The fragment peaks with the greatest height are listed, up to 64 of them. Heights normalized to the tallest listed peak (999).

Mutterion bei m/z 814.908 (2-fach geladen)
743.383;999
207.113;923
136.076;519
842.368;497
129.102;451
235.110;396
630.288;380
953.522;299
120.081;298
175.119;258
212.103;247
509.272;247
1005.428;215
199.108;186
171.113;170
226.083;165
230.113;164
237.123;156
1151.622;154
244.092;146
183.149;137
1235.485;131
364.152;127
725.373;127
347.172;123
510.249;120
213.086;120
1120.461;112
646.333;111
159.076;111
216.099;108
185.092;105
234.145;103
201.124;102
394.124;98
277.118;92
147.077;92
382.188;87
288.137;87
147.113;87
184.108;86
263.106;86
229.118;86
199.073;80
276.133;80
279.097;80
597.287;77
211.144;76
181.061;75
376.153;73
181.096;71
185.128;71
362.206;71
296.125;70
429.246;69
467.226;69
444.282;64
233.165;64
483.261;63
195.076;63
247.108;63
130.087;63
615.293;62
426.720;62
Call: SFENPTPIPHFQSK - 0.99
Calculated mass: 1627.7995 Da; Explained intensity: 43%; Bond coverage: 10 of 13; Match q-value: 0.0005; Source protein: NmrA family protein (AA0117_g1294, A0A177DZK1)
Annotated peaks: 147.113 -> y_1 | 234.145 -> y_2 | 362.206 -> y_3 | 509.272 -> y_4 | 646.333 -> y_5 | 743.383 -> y_6 | 953.522 -> y_8 | 1151.622 -> y_10 | 235.110 -> b_2 | 364.152 -> b_3 | 129.102 -> y_1-H2O | 130.087 -> y_1-NH3 | 725.373 -> y_6-H2O | 207.113 -> a_2 | 382.188 -> internal PHF | 510.249 -> internal PHFQ | 120.081 -> F immonium

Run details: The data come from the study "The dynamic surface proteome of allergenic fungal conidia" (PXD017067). The study profiles surface-exposed and secreted proteins of allergenic fungal conidia by trypsin shaving, comparing the Aspergillus fumigatus surface proteome across growth temperatures and germination stages, and extends the comparison to Alternaria alternata, Penicillium rubens and Cladosporium herbarum. Conditions of this sample: organism: Alternaria alternata; material: resting conidia. Peptides were generated by digestion with trypsin. MS/MS acquired on Q Exactive.